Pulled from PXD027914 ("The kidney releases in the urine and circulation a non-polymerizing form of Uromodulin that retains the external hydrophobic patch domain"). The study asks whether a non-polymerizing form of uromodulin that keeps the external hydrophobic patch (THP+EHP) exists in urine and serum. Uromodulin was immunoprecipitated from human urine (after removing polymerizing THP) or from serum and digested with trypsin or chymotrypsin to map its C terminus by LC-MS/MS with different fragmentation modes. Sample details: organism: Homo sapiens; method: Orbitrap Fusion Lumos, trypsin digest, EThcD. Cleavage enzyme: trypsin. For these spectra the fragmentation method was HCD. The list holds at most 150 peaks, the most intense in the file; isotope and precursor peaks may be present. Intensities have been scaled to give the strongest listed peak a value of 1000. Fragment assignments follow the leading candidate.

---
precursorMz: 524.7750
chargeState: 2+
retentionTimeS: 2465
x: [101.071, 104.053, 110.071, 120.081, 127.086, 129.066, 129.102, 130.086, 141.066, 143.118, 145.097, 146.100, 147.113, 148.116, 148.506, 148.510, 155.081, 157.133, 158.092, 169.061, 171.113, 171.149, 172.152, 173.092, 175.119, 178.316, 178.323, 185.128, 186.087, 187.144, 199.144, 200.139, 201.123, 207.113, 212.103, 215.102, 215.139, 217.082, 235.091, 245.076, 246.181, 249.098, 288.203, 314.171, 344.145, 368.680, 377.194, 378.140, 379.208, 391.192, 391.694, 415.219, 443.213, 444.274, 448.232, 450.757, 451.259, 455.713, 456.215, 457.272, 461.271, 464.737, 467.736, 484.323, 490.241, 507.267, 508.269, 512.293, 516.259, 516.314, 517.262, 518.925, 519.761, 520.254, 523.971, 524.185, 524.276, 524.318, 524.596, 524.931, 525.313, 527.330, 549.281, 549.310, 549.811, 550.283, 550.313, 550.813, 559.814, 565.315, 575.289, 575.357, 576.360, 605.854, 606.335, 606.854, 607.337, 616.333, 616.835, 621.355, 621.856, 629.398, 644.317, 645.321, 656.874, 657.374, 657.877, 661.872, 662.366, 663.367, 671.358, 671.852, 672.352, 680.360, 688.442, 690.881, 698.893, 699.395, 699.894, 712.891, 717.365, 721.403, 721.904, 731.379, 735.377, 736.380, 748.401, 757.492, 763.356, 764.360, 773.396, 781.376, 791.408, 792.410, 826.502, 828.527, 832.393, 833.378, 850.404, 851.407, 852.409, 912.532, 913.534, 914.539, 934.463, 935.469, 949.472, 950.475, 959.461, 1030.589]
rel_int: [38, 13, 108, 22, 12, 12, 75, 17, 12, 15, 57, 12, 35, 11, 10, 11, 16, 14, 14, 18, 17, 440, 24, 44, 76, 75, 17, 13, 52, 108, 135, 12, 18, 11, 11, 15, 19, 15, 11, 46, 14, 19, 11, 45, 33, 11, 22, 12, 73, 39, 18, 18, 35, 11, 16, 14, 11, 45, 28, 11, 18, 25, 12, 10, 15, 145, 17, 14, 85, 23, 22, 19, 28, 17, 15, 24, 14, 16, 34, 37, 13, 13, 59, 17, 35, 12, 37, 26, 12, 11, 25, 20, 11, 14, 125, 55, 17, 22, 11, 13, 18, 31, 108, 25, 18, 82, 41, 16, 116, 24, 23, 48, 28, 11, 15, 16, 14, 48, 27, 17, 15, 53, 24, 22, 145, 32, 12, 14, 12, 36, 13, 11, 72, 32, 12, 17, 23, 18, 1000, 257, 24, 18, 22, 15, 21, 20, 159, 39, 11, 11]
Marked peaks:
Q immonium: 101.071
F immonium: 120.081
y1-NH3: 158.092
a2: 171.149
a2 13C: 172.152
y1: 175.119
internal QG: 186.087
b2: 199.144
internal VD: 215.102
internal DE-CO: 217.082
internal DE: 245.076
b3: 314.171
internal VDE: 344.145
y3: 379.208
a4: 415.219
b4: 443.213
y4-NH3: 490.241
y4: 507.267
y4 13C: 508.269
prec-NH3^2: 516.259
y5: 606.335
y5 13C: 607.337
y6-H2O: 717.365
y6: 735.377
y6 13C: 736.380
y7-H2O: 832.393
y7-NH3: 833.378
y7: 850.404
y7 13C: 851.407
y7 13C2: 852.409
y8: 949.472
y8 13C: 950.475
Call: VVDEVQGFR [confident]
Modifications: none
Formula: C46H73N13O15
Theoretical neutral mass: 1047.5349 Da
Mass error: +0.5 ppm
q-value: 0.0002
Neutral mass: 1047.535 Da